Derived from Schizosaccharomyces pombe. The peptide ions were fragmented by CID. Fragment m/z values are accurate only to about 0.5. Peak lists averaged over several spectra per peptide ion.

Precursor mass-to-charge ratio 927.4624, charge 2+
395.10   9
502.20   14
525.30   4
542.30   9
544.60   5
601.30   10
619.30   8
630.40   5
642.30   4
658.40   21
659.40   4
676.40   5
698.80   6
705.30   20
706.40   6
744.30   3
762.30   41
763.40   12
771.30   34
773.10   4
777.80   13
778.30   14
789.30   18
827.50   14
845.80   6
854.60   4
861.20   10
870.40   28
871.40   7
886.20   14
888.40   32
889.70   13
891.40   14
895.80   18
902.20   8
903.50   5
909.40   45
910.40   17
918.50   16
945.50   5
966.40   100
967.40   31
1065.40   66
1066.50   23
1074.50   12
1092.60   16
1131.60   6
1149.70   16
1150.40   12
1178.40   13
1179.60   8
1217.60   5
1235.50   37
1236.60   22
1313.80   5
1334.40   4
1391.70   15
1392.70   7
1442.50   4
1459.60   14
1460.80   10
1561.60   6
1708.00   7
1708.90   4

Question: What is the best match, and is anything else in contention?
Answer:
#1 SIVYGVGIVGFGYM(+15.99)TM(+15.99)K (99%)

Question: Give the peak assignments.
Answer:
* 395.10 = y3
* 502.20 = b5-H2O
* 525.30 = y4-NH3
* 542.30 = y4
* 601.30 = b6-H2O
* 619.30 = b6
* 658.40 = b7-H2O
* 659.40 = b7-H2O isotope
* 676.40 = b7
* 705.30 = y5
* 706.40 = y5 isotope
* 744.30 = y6-H2O
* 762.30 = y6
* 763.40 = y6 isotope
* 771.30 = b8-H2O
* 778.30 = y14²⁺
* 789.30 = b8
* 827.50 = y15²⁺
* 870.40 = b9-H2O
* 871.40 = b9-H2O isotope
* 888.40 = b9
* 891.40 = y7-H2O
* 909.40 = y7
* 910.40 = y7 isotope
* 918.50 = precursor-H2O²⁺
* 945.50 = b10
* 966.40 = y8
* 967.40 = y8 isotope
* 1065.40 = y9
* 1066.50 = y9 isotope
* 1074.50 = b11-H2O
* 1092.60 = b11
* 1131.60 = b12-H2O
* 1149.70 = b12
* 1178.40 = y10
* 1179.60 = y10 isotope
* 1217.60 = y11-H2O
* 1235.50 = y11
* 1236.60 = y11 isotope
* 1391.70 = y13
* 1392.70 = y13 isotope
* 1459.60 = b14
* 1708.00 = b16
* 1708.90 = b16 isotope

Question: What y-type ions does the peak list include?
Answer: y3, y4, y5, y6, y7, y8, y9, y10, y11, y13, y14 and y15.